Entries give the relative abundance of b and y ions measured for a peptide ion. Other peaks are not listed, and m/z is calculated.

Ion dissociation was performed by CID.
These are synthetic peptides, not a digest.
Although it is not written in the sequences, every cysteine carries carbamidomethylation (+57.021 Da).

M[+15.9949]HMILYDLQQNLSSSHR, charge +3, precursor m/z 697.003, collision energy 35
243.625, 20 y4++
285.102, 150 b2
287.141, 10 y5++
312.178, 50 y2
343.683, 40 y6++
399.210, 90 y3
400.704, 40 y7++
403.190, 20 b6++
416.142, 180 b3
460.704, 50 b7++
464.733, 70 y8++
486.242, 200 y4
517.246, 60 b8++
529.226, 200 b4
573.274, 689 y5
581.275, 80 b9++
585.305, 190 y10++
642.310, 270 b5
645.305, 110 b10++
686.358, 240 y6
702.326, 40 b11++
724.350, 220 y12++
758.868, 260 b12++
780.892, 420 y13++
800.401, 410 y7
802.384, 60 b13++
805.374, 180 b6
837.434, 609 y14++
845.900, 10 b14++
889.416, 20 b15++
902.954, 999 y15++
920.400, 420 b7
928.460, 330 y8
957.945, 100 b16++
971.484, 150 y16++
1033.484, 170 b8
1056.518, 70 y9
1161.543, 120 b9
1169.602, 20 y10
1284.629, 20 y11
1289.602, 30 b10

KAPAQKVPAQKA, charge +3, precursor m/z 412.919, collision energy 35
200.139, 50 b2
218.150, 20 y2
257.653, 300 y5++
297.192, 50 b3
307.187, 160 y6++
312.695, 30 b6++
346.208, 70 y3
362.229, 769 b7++
368.229, 20 b4
371.235, 10 y7++
417.246, 20 y4
435.264, 30 y8++
446.274, 40 b9++
470.782, 110 y9++
496.288, 70 b5
510.303, 120 b10++
514.298, 999 y5
519.309, 669 y10++
554.827, 250 y11++
574.351, 70 b11++
613.367, 60 y6
624.383, 140 b6
723.451, 60 b7

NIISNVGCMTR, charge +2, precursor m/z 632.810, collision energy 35
228.134, 110 b2
276.167, 55 y2
312.633, 11 y5++
341.218, 187 b3
407.207, 44 y3
419.189, 11 y7++
428.250, 44 b4
519.247, 198 y9++
542.293, 33 b5
567.238, 121 y4
575.789, 55 y10++
624.259, 999 y5
641.362, 121 b6
698.383, 44 b7
723.328, 110 y6
837.371, 143 y7
858.414, 22 b8
924.403, 560 y8
989.454, 44 b9
1037.487, 615 y9
1090.502, 55 b10

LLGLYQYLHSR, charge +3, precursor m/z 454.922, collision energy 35
227.175, 60 b2
483.743, 50 y7++
540.285, 10 y8++
568.796, 999 y9++
625.338, 50 y10++

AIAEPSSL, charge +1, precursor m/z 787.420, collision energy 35
306.166, 20 y3
385.208, 110 b4
403.219, 999 y4
482.261, 10 b5
532.261, 110 y5
569.293, 60 b6
603.298, 110 y6
656.325, 270 b7